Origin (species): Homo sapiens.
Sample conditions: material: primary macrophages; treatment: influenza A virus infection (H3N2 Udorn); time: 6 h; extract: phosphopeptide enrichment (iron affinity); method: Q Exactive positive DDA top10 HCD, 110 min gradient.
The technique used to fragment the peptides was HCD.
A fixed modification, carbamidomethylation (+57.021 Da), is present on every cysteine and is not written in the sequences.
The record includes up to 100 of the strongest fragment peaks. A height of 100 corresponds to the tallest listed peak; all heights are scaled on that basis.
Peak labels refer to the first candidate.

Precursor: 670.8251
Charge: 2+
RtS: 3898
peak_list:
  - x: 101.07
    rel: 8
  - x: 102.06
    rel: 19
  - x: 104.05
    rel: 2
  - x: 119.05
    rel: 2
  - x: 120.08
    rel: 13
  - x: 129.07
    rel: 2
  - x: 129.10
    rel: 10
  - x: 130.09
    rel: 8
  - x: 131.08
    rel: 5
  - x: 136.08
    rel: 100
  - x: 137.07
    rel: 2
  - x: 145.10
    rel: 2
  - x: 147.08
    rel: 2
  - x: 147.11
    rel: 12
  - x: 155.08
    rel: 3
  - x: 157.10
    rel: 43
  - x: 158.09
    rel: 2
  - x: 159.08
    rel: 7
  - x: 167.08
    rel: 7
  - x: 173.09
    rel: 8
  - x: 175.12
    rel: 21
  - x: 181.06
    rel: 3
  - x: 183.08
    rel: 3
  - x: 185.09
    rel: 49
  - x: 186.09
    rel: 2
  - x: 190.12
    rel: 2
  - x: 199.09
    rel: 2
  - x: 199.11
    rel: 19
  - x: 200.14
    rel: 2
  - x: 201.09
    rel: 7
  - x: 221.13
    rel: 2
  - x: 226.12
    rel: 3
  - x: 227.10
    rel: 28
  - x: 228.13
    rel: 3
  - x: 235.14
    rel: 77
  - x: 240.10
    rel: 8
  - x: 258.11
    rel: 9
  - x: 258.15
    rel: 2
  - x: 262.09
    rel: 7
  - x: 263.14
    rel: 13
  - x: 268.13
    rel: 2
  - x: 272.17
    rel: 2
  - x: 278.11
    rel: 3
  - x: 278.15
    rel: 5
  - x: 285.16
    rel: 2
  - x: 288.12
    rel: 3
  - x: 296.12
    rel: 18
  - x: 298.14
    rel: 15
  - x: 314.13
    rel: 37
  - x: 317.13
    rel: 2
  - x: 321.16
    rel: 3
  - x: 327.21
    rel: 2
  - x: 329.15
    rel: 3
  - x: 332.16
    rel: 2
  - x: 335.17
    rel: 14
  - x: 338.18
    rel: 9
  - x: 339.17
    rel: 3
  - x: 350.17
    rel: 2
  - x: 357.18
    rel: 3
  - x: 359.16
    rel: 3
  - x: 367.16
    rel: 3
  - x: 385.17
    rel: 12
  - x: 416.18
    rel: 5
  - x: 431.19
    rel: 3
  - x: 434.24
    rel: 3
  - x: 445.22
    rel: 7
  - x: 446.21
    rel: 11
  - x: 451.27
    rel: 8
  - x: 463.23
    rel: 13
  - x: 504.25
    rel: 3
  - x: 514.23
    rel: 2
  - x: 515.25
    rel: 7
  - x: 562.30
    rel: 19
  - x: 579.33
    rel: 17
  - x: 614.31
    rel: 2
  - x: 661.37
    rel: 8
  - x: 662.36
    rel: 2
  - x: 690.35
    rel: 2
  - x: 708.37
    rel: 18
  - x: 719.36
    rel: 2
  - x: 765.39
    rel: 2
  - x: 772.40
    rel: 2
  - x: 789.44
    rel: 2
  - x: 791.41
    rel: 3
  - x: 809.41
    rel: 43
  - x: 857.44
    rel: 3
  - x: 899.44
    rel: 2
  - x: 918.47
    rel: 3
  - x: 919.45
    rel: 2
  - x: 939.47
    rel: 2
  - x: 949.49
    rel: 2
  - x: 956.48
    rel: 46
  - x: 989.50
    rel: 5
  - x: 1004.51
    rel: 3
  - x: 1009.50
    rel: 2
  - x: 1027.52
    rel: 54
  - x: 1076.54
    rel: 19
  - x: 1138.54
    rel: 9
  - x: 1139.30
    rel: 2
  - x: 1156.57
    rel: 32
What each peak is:
m/z 175.12: y1
m/z 338.18: y2
m/z 451.27: y3
m/z 579.33: y4
m/z 708.37: y5
m/z 809.41: y6
m/z 956.48: y7
m/z 1027.52: y8
m/z 1156.57: y9
m/z 185.09: b2
m/z 314.13: b3
m/z 385.17: b4
m/z 158.09: y1-NH3
m/z 321.16: y2-NH3
m/z 434.24: y3-NH3
m/z 562.30: y4-NH3
m/z 690.35: y5-H2O
m/z 791.41: y6-H2O
m/z 1009.50: y8-H2O
m/z 167.08: b2-H2O
m/z 296.12: b3-H2O
m/z 367.16: b4-H2O
m/z 514.23: b5-H2O
m/z 157.10: a2
m/z 357.18: a4
m/z 173.09: int. EA-CO
m/z 183.08: int. EA-H2O
m/z 199.11: int. PE-CO
m/z 201.09: int. EA
m/z 227.10: int. PE
m/z 240.10: int. EQ-H2O
m/z 258.11: int. EQ
m/z 298.14: int. PEA
m/z 359.16: int. TEQ
m/z 101.07: imm Q
m/z 102.06: imm E
m/z 120.08: imm F
m/z 136.08: imm Y
m/z 186.09: b2 13C
Interpretation: SPEAFTEQLYR (99%)
Chemical formula: C60H89N15O20
Theoretical neutral mass: 1339.6408 Da
Precursor mass error: -3.9 ppm
Organism: Homo sapiens
Precursor neutral mass: 1339.636 Da
Residues the ladder does not order: S1-P2
Probably mixed in: YVSAEQVVQGMK (2+), giving y1 147.11, b2 263.14, y2 278.15, y3 335.17, b3 350.17, y4 463.23, y6 661.37, y8 918.47, b9 1004.51, y10 1076.54